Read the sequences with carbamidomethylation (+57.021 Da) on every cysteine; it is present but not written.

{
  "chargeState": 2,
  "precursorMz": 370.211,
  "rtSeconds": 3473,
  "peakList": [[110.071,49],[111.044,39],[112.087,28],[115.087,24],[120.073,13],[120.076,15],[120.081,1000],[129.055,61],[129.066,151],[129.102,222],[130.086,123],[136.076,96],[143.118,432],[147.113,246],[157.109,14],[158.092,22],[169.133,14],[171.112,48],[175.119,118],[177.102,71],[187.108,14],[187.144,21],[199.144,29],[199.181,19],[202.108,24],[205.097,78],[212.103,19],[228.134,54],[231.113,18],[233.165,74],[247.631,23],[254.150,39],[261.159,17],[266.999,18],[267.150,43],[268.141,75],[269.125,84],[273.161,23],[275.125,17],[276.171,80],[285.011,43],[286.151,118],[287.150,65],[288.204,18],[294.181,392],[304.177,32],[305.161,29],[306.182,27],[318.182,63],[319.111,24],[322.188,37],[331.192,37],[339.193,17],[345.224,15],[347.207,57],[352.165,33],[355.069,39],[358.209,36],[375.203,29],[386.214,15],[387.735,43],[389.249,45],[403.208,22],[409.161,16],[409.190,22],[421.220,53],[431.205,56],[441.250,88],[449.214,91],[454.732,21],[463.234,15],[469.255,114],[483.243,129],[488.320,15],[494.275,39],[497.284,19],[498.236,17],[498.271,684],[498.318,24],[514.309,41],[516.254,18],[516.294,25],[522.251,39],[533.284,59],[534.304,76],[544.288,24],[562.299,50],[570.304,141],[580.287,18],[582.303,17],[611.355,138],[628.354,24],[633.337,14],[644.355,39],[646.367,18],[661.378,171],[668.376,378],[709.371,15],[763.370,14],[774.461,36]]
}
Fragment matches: 147.113 -> y1; 294.181 -> y2; 441.250 -> y3; 498.271 -> y4; 611.355 -> y5; 306.182 -> y5 2+; 668.376 -> y6; 129.066 -> b2; 129.102 -> y1-H2O; 130.086 -> y1-NH3; 276.171 -> y2-H2O; 143.118 -> internal GI-CO; 171.112 -> internal GI; 177.102 -> internal GF-CO; 205.097 -> internal GF; 228.134 -> internal GIG; 318.182 -> internal IGF; 352.165 -> internal GFF; 375.203 -> internal GIGF; 120.081 -> imm. F
Proposed sequence: AGIGFFK [high]
Molecular formula: C37H54N8O8; Backbone bonds with an ion: 6 of 6; Organism: Dehalobacter restrictus; Neutral mass: 738.407 Da

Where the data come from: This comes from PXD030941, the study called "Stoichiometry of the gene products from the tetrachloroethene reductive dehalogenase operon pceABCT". The sample originates from Dehalobacter restrictus. Digestion was done with trypsin. Tandem mass spectra were obtained on Orbitrap Exploris 480 by means of HCD fragmentation.